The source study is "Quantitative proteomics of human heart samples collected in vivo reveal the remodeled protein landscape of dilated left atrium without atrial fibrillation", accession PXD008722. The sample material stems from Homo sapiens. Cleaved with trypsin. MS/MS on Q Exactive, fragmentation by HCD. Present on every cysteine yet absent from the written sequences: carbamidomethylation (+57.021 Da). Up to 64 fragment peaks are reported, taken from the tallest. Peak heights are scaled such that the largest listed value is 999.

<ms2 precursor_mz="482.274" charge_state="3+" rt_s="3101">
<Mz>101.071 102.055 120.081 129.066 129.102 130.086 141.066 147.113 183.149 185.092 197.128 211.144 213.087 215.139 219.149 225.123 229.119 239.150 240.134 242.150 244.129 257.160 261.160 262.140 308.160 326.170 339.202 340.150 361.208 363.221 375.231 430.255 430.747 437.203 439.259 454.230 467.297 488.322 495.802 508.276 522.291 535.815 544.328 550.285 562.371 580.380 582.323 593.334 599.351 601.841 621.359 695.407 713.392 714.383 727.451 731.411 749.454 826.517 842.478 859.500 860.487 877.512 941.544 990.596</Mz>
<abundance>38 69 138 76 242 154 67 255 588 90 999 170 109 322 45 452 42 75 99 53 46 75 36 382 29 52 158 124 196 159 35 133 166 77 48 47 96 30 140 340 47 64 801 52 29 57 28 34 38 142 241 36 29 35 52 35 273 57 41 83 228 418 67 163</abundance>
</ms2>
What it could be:
#1 ELDPIQKLFVDK (confidence 99%)
Molecular formula: C67H109N15O20 | Theoretical neutral mass: 1443.7973 Da | Observed mass: 1443.800 Da | Order not shown by the fragments: E1-L2
Fragment assignments: 101.071 (imm. Q), 102.055 (a1), 120.081 (imm. F), 129.102 (y1-H2O), 130.086 (y1-NH3), 147.113 (y1), 183.149 (int(PI-CO)), 185.092 (int(DP-CO)), 211.144 (int(PI)), 213.087 (int(DP)), 215.139 (a2), 225.123 (b2-H2O), 229.119 (int(LD)), 242.150 (int(IQ)), 244.129 (y2-H2O), 257.160 (int(QK)), 261.160 (int(LF)), 262.140 (y2), 326.170 (int(LDP)), 339.202 (int(PIQ)), 340.150 (b3-H2O), 361.208 (y3), 363.221 (y9^3), 375.231 (y6^2), 430.255 (y7-H2O^2), 430.747 (y7-NH3^2), 437.203 (b4-H2O), 439.259 (y7^2), 454.230 (int(DPIQ)), 467.297 (int(PIQK)), 488.322 (int(KLFV)), 495.802 (y8^2), 508.276 (y4), 535.815 (y9-NH3^2), 544.328 (y9^2), 550.285 (b5-H2O), 580.380 (int(PIQKL)), 593.334 (y10-NH3^2), 601.841 (y10^2), 621.359 (y5), 727.451 (int(PIQKLF)), 749.454 (y6), 859.500 (y7-H2O), 860.487 (y7-NH3), 877.512 (y7), 990.596 (y8)